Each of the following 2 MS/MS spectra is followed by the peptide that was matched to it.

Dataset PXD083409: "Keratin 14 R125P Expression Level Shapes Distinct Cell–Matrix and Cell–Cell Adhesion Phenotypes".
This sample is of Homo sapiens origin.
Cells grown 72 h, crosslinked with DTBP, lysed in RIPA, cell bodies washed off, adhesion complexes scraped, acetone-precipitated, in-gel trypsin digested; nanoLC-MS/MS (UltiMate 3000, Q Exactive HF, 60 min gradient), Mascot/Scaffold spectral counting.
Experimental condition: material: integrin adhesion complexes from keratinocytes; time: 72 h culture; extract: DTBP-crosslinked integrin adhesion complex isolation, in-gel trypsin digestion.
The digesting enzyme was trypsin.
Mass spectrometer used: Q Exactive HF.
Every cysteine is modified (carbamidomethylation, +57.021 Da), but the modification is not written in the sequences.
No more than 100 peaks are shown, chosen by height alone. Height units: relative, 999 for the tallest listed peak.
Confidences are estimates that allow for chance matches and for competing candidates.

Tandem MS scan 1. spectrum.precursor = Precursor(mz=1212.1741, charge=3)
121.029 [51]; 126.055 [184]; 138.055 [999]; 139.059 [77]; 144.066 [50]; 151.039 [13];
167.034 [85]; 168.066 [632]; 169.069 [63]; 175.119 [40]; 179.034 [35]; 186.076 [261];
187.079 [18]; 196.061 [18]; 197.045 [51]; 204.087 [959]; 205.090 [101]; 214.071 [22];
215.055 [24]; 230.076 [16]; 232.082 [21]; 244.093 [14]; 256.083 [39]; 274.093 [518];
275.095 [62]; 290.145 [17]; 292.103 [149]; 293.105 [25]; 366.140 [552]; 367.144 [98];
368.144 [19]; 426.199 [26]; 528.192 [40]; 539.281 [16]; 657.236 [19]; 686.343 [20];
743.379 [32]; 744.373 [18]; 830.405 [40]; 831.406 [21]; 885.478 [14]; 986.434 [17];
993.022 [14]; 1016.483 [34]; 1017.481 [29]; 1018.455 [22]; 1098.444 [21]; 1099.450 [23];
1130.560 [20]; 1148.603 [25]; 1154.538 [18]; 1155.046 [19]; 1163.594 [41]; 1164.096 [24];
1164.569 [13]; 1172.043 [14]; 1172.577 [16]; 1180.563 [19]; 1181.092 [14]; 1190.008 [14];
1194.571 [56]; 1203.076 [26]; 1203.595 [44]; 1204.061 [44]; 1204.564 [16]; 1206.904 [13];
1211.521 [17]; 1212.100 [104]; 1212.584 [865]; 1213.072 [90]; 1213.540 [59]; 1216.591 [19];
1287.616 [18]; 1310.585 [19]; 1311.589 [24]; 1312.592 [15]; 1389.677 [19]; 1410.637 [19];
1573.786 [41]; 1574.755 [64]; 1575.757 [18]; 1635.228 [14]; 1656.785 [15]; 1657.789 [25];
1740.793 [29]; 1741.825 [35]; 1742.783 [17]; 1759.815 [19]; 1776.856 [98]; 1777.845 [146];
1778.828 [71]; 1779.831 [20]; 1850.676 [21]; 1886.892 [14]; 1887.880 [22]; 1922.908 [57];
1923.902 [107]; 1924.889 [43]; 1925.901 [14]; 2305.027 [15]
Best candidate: N[Glycan:HexNAc4Hex5Fuc1NeuAc1]ATASLWSGPGLEDR isolated at M+1
Conf.: probable, 90%
Peaks accounted for: ox HexNAc fragment (138.06) | ox HexNAc fragment 13C (139.06) | ox HexNAc fragment (144.07) | ox HexNAc-2H2O (168.07) | ox HexNAc-2H2O 13C (169.07) | y1 (175.12) | ox HexNAc-H2O (186.08) | ox HexNAc-H2O 13C (187.08) | ox HexNAc (204.09) | ox HexNAc 13C (205.09) | ox NeuAc-H2O (274.09) | ox NeuAc-H2O 13C (275.10) | y2 (290.15) | ox NeuAc (292.10) | ox NeuAc 13C (293.11) | ox HexHexNAc (366.14) | ox HexHexNAc 13C (367.14) | ox HexHexNAc 13C2 (368.14) | ox Hex2HexNAc (528.19) | ox HexHexNAcNeuAc (657.24) | y6 (686.34) | y7 (743.38) | b7 (744.37) | y8 (830.41) | y8 13C (831.41) | y9 (1016.48) | y9 13C (1017.48) | y11 (1216.59) | y12 (1287.62) | Y0 (1573.79) | Y1 (1776.86) | Y1 13C (1777.85) | Y1+Fuc (1922.91) | Y1+Fuc 13C (1923.90) | Y1+Fuc 13C2 (1924.89) | Y1+Fuc 13C3 (1925.90)

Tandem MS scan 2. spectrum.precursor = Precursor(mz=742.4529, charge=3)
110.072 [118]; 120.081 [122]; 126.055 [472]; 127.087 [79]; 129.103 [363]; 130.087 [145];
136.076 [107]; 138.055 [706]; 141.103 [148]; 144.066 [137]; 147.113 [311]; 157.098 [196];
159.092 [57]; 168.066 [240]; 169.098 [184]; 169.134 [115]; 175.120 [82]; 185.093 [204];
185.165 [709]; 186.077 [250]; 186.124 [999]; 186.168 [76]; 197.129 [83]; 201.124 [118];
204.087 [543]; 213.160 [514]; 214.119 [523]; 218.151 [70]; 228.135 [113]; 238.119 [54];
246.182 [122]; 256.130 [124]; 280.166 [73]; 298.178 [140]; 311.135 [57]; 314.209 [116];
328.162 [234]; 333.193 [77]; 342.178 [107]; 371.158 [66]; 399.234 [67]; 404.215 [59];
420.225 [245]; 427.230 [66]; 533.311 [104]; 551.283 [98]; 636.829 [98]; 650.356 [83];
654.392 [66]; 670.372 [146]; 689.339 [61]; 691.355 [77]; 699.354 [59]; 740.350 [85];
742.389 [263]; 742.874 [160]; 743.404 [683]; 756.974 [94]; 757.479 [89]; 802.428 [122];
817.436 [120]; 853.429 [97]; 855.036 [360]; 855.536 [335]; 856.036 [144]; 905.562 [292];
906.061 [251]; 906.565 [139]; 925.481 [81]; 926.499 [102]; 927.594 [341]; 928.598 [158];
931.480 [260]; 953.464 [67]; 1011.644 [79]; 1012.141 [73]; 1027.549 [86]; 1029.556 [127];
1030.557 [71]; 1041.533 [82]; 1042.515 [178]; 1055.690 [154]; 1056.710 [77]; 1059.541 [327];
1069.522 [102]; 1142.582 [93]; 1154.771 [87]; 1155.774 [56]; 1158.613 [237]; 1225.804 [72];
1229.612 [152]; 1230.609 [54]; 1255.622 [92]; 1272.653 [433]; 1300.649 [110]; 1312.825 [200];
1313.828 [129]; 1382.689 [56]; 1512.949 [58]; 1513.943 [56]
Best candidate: LVTPVTVSAVKPAVTTLVVK with O-linked sugar of composition HexNAc1 (+203.079 Da); the site is not settled
Conf.: probable, 90%
Peaks accounted for: y1-H2O (129.10) | y1-NH3 (130.09) | ox HexNAc fragment (138.06) | ox HexNAc fragment (144.07) | y1 (147.11) | ox HexNAc-2H2O (168.07) | a2 (185.17) | ox HexNAc-H2O (186.08) | a2 13C (186.17) | ox HexNAc (204.09) | b2 (213.16) | y2 (246.18) | internal VTP-H2O (280.17) | internal VTP (298.18) | b3 (314.21) | y15++ (756.97) | y15++ 13C (757.48) | y17++ (855.04) | y17++ 13C (855.54) | y17++ 13C2 (856.04) | y18++ (905.56) | y18++ 13C (906.06) | y18++ 13C2 (906.57) | y9 (927.59) | y9 13C (928.60) | Y0++ (1011.64) | Y0++ 13C (1012.14) | y10 (1055.69) | y11 (1154.77) | y11 13C (1155.77) | y12 (1225.80) | y13 (1312.83) | y13 13C (1313.83) | y15 (1512.95) | y15 13C (1513.94)